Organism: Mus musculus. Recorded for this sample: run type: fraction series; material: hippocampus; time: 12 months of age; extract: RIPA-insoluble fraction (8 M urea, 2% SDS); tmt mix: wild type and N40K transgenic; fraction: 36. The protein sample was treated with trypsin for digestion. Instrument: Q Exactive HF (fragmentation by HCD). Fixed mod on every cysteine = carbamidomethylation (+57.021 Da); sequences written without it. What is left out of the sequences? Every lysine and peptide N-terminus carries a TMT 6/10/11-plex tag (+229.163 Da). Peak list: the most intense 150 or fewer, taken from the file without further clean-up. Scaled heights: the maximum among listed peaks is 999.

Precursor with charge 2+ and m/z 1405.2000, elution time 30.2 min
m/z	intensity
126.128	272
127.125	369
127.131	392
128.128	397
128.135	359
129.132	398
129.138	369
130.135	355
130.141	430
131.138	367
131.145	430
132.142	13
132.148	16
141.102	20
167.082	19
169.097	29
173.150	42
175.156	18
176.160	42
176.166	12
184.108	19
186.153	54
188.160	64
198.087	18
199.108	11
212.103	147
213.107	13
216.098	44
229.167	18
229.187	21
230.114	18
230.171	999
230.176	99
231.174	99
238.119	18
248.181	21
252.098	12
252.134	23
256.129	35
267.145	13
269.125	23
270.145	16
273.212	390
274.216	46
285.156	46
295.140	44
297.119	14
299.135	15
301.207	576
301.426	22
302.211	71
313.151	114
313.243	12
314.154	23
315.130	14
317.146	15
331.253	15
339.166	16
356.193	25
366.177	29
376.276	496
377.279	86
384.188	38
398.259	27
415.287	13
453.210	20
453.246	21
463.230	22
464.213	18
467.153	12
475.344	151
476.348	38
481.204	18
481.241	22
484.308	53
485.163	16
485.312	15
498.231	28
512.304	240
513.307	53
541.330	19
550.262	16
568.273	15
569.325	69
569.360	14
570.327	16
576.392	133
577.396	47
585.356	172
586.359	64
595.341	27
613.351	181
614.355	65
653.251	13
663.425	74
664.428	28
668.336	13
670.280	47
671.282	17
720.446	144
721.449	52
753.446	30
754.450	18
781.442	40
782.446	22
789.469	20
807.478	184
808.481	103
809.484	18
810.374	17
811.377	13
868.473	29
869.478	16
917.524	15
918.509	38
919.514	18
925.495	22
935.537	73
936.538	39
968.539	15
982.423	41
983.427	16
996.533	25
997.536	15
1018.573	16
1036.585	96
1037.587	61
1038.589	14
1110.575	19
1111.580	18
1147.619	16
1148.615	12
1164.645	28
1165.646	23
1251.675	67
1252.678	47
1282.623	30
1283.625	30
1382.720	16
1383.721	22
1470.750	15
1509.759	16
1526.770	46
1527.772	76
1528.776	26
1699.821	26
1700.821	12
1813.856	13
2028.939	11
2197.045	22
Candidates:
#1 APNTPASGANGDGSMSQTQSGSTVK selected as M+1 [75%]
Observed mass: 2808.385 Da (M+1 peak)
Fragment assignments:
m/z 376.276: y1
m/z 475.344: y2
m/z 576.392: y3
m/z 663.425: y4
m/z 720.446: y5
m/z 807.478: y6
m/z 935.537: y7
m/z 1036.585: y8
m/z 1164.645: y9
m/z 1251.675: y10
m/z 1382.720: y11
m/z 1526.770: y13
m/z 301.207: b1
m/z 398.259: b2
m/z 512.304: b3
m/z 613.351: b4
m/z 781.442: b6
m/z 868.473: b7
m/z 925.495: b8
m/z 996.533: b9
m/z 1110.575: b10
m/z 1282.623: b12
m/z 789.469: y6-H2O
m/z 917.524: y7-H2O
m/z 918.509: y7-NH3
m/z 1018.573: y8-H2O
m/z 1147.619: y9-NH3
m/z 595.341: b4-H2O
m/z 273.212: a1
m/z 484.308: a3
m/z 585.356: a4
m/z 753.446: a6
m/z 968.539: a9
m/z 141.102: PA-CO internal
m/z 169.097: PA internal
m/z 184.108: PN-CO internal
m/z 198.087: NT-H2O internal
m/z 199.108: TP internal
m/z 212.103: PN internal
m/z 216.098: NT internal
m/z 230.114: QT internal
m/z 238.119: PAS-H2O internal
m/z 252.134: TPA-H2O internal
m/z 256.129: PAS internal
m/z 270.145: TPA internal
m/z 295.140: PNT-H2O internal
m/z 299.135: SQT-H2O internal
m/z 313.151: PNT internal
m/z 317.146: SQT internal
m/z 384.188: NTPA internal
m/z 481.241: PNTPA internal
m/z 498.231: PASGAN internal
m/z 568.273: PNTPAS internal
m/z 230.171: intact tag
m/z 126.128: reporter ion
m/z 127.125: reporter ion
m/z 127.131: reporter ion
m/z 128.128: reporter ion
m/z 128.135: reporter ion
m/z 129.132: reporter ion
m/z 129.138: reporter ion
m/z 130.135: reporter ion
m/z 130.141: reporter ion
m/z 131.138: reporter ion
m/z 131.145: reporter ion
m/z 132.142: reporter ion M+1
m/z 132.148: reporter ion M+1
m/z 213.107: PN internal M+1
m/z 231.174: intact tag M+1
m/z 274.216: a1 M+1
m/z 302.211: b1 M+1
m/z 314.154: PNT internal M+1
m/z 377.279: y1 M+1
m/z 476.348: y2 M+1
m/z 485.312: a3 M+1
m/z 513.307: b3 M+1
m/z 577.396: y3 M+1
m/z 586.359: a4 M+1
m/z 614.355: b4 M+1
m/z 664.428: y4 M+1
m/z 721.449: y5 M+1
m/z 754.450: a6 M+1
m/z 782.446: b6 M+1
m/z 808.481: y6 M+1
m/z 809.484: y6 M+2
m/z 869.478: b7 M+1
m/z 919.514: y7-NH3 M+1
m/z 936.538: y7 M+1
m/z 997.536: b9 M+1
m/z 1037.587: y8 M+1
m/z 1038.589: y8 M+2
m/z 1111.580: b10 M+1
m/z 1148.615: y9-NH3 M+1
m/z 1165.646: y9 M+1
m/z 1252.678: y10 M+1
m/z 1283.625: b12 M+1
m/z 1383.721: y11 M+1
m/z 1527.772: y13 M+1
m/z 1528.776: y13 M+2